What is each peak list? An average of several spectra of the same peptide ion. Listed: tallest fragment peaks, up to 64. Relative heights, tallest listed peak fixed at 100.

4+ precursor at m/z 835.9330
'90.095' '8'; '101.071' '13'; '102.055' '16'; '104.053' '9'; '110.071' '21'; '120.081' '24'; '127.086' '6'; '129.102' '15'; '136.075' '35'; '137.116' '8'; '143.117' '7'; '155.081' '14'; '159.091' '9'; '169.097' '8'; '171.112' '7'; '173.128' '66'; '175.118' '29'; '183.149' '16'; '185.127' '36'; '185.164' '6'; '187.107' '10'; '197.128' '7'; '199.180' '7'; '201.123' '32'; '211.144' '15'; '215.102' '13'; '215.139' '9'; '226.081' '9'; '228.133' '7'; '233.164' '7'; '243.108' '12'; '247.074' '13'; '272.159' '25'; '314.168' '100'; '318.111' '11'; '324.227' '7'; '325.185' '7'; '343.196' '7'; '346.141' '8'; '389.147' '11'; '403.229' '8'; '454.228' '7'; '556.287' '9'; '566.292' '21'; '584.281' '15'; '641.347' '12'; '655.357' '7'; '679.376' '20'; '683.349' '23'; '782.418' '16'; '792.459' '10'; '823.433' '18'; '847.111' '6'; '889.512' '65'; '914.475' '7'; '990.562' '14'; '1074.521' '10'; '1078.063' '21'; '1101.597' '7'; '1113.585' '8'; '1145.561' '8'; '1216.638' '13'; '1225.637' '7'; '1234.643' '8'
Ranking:
#1 AKTLYEKLFDAHVVYEAENETPLLYIDR 90%
Monoisotopic mass: 3339.7027 Da; Explained intensity: 27%; Cleavages seen: 7 of 27; From protein: 3-isopropylmalate dehydratase large subunit (leuC, P0A6A6); Protein's organism: Escherichia coli; Order not shown by the fragments: A1-E20, I26-D27
Fragment ions:
102.055	imm. E
110.071	imm. H
120.081	imm. F
136.075	imm. Y
175.118	y1
324.227	internal-PLL
403.229	y3
566.292	y4
679.376	y5
792.459	y6
889.512	y7
990.562	y8
1101.597	y9-H2O

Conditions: Origin (species): Escherichia coli. Fragmented using HCD.